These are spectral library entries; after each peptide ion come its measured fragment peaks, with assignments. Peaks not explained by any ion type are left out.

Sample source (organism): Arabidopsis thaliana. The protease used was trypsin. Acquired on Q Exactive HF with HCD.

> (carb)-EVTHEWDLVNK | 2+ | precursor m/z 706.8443
(102.0555,7) <immonium E>
(110.0717,39) <immonium H>
(129.1022,61) <y1-H2O>
(130.0864,23) <y1-NH3>
(145.0605,6) <a1>
(147.1129,47) <y1>
(173.0560,48) <b1>
(201.1233,20) <internal VT>
(229.1166,5) <internal DL>
(239.1131,6) <internal TH>
(243.1433,4) <y2-H2O>
(244.1299,32) <a2>
(261.1559,100) <y2>
(272.1243,20) <b2>
(302.1110,7) <internal WD>
(360.2245,21) <y3>
(368.1535,6) <internal THE>
(373.1725,7) <b3>
(473.3092,29) <y4>
(492.2211,6) <b4-H2O>
(510.2309,19) <b4>
(520.7622,34) <y8^2+>
(571.2857,34) <y9^2+>
(588.3364,6) <y5>
(620.8198,10) <y10^2+>
(639.2758,23) <b5>
(698.3314,9) <precursor-NH3^2+>
(774.4129,11) <y6>
(825.3610,7) <b6>
(903.4545,20) <y7>
(940.3785,33) <b7>
(1040.5184,24) <y8>
(1053.4615,43) <b8>
(1141.5593,11) <y9>
Est. probability: 0.90

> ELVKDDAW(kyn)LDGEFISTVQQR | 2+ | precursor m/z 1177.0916
(175.1189,51) <y1>
(243.1333,31) <b2>
(431.2354,30) <y3>
(585.3220,15) <b5>
(700.3476,25) <b6>
(718.3850,70) <y6>
(771.3998,13) <b7>
(1006.4781,27) <y17^2+>
(1164.6099,100) <y10>
(1168.0740,89) <precursor-H2O^2+>
(1279.6364,25) <y11>
(1392.6885,27) <y12>
(1582.7802,16) <y13>
(1883.8636,29) <y16>
Est. probability: 0.90

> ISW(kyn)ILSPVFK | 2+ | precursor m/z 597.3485
(120.0813,73) <immonium F>
(129.1024,21) <y1-H2O>
(147.1132,12) <y1>
(173.1281,36) <a2>
(199.1805,19) <internal IL-CO>
(201.1228,53) <b2>
(227.1757,16) <internal IL>
(276.1708,20) <y2-H2O>
(278.1119,12) <internal SW(kyn)>
(294.1812,34) <y2>
(373.1867,11) <b3-H2O>
(391.1965,20) <b3>
(490.2997,60) <y4>
(577.3355,47) <y5>
(690.4205,100) <y6>
(803.5051,62) <y7>
(993.5682,14) <y8>
(1080.6145,10) <y9>
Est. probability: 0.90